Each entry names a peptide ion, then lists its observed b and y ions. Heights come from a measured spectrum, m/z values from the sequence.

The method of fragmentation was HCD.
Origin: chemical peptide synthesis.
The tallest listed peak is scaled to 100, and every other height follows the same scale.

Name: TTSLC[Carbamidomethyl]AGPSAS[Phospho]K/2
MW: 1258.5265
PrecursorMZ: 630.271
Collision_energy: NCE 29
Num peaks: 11
147.113 24 y1
203.103 82 b2
290.135 29 b3
403.219 14 b4
429.165 11 y8^2
569.233 12 y5
626.255 85 y6
697.292 87 y7
857.322 63 y8
970.406 40 y9
1057.438 100 y10

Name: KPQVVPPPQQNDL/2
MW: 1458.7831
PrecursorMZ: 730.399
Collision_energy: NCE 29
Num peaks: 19
226.155 7 b2
247.129 3 y2
325.205 10 b6^2
361.172 4 y3
373.732 9 b7^2
453.282 9 b4
486.287 5 b9^2
489.230 5 y4
550.317 5 b10^2
552.350 100 b5
607.338 4 b11^2
649.403 13 b6
664.852 3 b12^2
714.342 10 y6
746.456 9 b7
811.394 15 y7
908.447 65 y8
971.567 27 b9
1099.626 10 b10

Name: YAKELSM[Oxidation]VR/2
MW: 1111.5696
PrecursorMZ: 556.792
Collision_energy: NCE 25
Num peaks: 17
175.119 4 y1
235.108 9 b2
274.187 2 y2
363.203 9 b3
421.223 3 y3
439.742 100 y7^2
475.260 31 y8^2
492.245 18 b4
508.255 20 y4
605.329 9 b5
621.339 30 y5
692.361 1 b6
750.381 48 y6
839.397 1 b7
878.476 15 y7
938.465 1 b8
949.514 2 y8

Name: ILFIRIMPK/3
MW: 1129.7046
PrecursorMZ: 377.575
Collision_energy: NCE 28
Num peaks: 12
147.113 23 y1
227.175 11 b2
244.166 88 y2
322.218 6 b5^2
375.206 5 y3
379.241 9 y6^2
452.775 100 y7^2
509.318 97 y8^2
643.429 13 b5
644.391 8 y5
757.475 27 y6
904.544 23 y7

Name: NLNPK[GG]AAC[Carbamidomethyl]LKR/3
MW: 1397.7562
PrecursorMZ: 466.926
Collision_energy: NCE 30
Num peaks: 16
175.119 7 y1
228.134 15 b2
303.214 2 y2
342.177 3 b3
359.705 2 y6^2
416.298 2 y3
480.774 22 y7^2
529.300 100 y8^2
548.782 1 b9^2
576.329 5 y4
586.322 31 y9^2
642.864 3 y10^2
647.366 9 y5
718.403 20 y6
960.541 6 y7
1057.594 1 y8

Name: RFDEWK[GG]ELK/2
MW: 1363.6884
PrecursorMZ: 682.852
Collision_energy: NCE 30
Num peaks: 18
147.113 58 y1
260.197 65 y2
304.177 5 b2
389.239 16 y3
419.204 42 b3
488.735 9 b6^2
548.246 30 b4
553.257 28 b7^2
609.799 16 b8^2
631.377 12 y4
734.326 43 b5
817.457 12 y5
946.499 17 y6
976.464 36 b6
1061.526 5 y7
1105.506 100 b7
1208.595 6 y8
1218.590 48 b8

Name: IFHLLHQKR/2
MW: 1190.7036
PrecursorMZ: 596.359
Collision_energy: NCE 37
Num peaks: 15
175.119 41 y1
261.160 20 b2
284.669 5 y4^2
303.214 9 y2
397.753 6 y6^2
398.219 72 b3
431.272 13 y3
466.283 47 y7^2
511.303 12 b4
539.817 10 y8^2
568.331 31 y4
681.415 100 y5
794.500 89 y6
931.558 31 y7
1078.627 5 y8